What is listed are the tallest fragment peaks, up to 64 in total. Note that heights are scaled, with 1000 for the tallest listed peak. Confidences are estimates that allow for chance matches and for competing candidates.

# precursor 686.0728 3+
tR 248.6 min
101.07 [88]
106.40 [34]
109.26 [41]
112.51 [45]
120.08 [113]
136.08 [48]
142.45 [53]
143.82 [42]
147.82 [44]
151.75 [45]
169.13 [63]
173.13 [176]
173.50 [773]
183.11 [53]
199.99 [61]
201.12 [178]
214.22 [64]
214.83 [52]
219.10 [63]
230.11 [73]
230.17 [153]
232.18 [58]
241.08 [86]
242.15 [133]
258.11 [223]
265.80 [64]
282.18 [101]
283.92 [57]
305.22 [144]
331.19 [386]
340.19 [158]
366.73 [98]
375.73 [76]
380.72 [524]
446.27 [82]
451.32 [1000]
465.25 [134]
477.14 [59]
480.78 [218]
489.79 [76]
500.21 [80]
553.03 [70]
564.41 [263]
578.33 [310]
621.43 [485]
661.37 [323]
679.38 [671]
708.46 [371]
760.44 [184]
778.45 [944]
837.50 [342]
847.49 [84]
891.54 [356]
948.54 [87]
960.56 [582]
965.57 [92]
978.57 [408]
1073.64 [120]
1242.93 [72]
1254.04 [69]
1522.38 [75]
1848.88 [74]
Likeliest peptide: [TMTpro]-C[Carbamidomethyl]LTVLSLQESGLK[TMTpro]
Chance of being right: 99%
PTMs: a TMTpro tag on the N-terminus, carbamidomethylation on C1 and a TMTpro tag on K13; Theoretical neutral mass: 2055.1895 Da; Explained intensity: 64%; Observed mass: 2055.197 Da
Peak identities: y1 (451.32), y2 (564.41), y3 (621.43), y4 (708.46), y5 (837.50), y6 (965.57), b1 (465.25), b2 (578.33), b3 (679.38), b4 (778.45), b5 (891.54), b6 (978.57), y6-NH3 (948.54), b3-H2O (661.37), b4-H2O (760.44), b6-H2O (960.56), b7-H2O (1073.64), int TV-CO (173.13), int TV-H2O (183.11), int TV (201.12), int QE-CO (230.11), int LQ (242.15), int QE (258.11), Q immonium (101.07), tag ion (305.22)

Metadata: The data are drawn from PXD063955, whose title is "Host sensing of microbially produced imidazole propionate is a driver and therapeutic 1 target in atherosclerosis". Sample from Mus musculus. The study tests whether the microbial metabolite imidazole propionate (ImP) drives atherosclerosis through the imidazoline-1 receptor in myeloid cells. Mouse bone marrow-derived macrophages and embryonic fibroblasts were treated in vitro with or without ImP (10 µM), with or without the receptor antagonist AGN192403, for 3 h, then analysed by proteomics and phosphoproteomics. Enzyme: trypsin. The fragmentation method was HCD, and the measurements were made on Orbitrap Fusion.